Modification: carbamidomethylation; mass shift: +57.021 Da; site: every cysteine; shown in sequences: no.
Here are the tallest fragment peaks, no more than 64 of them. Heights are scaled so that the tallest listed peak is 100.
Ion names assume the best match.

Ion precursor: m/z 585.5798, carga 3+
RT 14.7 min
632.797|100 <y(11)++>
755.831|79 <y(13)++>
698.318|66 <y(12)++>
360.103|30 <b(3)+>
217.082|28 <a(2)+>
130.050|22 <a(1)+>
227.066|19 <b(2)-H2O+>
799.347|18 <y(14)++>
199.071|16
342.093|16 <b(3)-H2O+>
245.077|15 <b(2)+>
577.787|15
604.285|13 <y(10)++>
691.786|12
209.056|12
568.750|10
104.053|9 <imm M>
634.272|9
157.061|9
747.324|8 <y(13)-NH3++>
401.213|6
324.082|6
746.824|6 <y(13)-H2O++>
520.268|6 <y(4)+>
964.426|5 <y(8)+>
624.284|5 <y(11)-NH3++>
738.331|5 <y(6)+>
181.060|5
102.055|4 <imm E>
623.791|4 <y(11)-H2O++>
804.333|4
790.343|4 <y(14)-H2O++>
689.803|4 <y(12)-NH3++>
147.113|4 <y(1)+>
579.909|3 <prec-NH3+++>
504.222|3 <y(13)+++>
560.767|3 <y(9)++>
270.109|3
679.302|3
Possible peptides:
- [Acetyl]-DSDMGSRPESMGCRK (99%)
Chemical formula: C66H111N23O27S3; Theoretical neutral mass: 1753.7182 Da; Matched intensity: 81%; Bonds covered: 10 of 14; Protein match: Thyroglobulin (TG, P01266); Residues: 1823-1837; Species: Homo sapiens; Neutral mass: 1753.718 Da

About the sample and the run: Species: Homo sapiens. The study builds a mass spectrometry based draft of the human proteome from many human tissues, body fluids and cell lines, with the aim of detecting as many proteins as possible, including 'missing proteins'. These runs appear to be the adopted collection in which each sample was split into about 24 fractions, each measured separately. Proteins were cut into peptides with trypsin. The technique used to fragment the peptides was HCD.